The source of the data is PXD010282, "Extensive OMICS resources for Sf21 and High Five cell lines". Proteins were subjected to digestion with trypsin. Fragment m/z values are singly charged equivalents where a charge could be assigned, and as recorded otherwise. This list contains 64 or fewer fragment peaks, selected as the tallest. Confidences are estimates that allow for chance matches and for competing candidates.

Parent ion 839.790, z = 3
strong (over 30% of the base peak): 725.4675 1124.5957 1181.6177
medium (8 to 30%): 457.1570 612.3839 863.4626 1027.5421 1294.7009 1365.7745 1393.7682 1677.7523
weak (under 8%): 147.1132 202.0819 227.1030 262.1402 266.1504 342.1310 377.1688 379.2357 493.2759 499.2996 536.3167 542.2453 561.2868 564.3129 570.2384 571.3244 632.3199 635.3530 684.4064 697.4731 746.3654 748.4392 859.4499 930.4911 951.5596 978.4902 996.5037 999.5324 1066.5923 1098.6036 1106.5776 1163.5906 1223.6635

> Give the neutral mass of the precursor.
In daltons, 2516.348, from (m/z − 1.00728) × 3.

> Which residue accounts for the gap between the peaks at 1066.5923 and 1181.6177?
The peaks are 115.0254 apart, matching aspartate (D) with residue mass 115.0269.

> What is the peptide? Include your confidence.
* RAATVLLPEDDIVPPALNAALDDK (confident, 99%)

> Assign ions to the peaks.
1124.5957 -> y11 | 1181.6177 -> b11 | 725.4675 -> b7 | 1393.7682 -> b13 | 457.1570 -> PEDD internal | 1027.5421 -> y10 | 1365.7745 -> a13 | 1294.7009 -> b12 | 612.3839 -> b6 | 1223.6635 -> y12 | 697.4731 -> a7 | 1066.5923 -> b10 | 262.1402 -> y2 | 570.2384 -> PEDDI internal | 1106.5776 -> y11-H2O | 746.3654 -> y7 | 930.4911 -> y9 | 859.4499 -> y8 | 564.3129 -> PPALNA internal | 342.1310 -> PED internal | 499.2996 -> b5 | 632.3199 -> y6 | 379.2357 -> PPAL internal | 951.5596 -> b9 | 227.1030 -> PE internal | 147.1132 -> y1 | 493.2759 -> PPALN internal | 266.1504 -> PPA internal | 561.2868 -> y5 | 377.1688 -> y3

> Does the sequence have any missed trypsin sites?
Yes, 1; the enzyme did not cut after R1.

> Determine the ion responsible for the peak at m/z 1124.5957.
m/z 1124.5957 corresponds to y11, i.e. the last 11 residues (PPALNAALDDK), charge 1+.

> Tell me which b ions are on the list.
b5, b6, b7, b9, b10, b11, b12 and b13.

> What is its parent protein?
Dynein heavy chain, cytoplasmic (LOC118274050, A0A9R0EEP0, Spodoptera frugiperda), residues 31 to 54 (other genes whose proteins hold it: 2).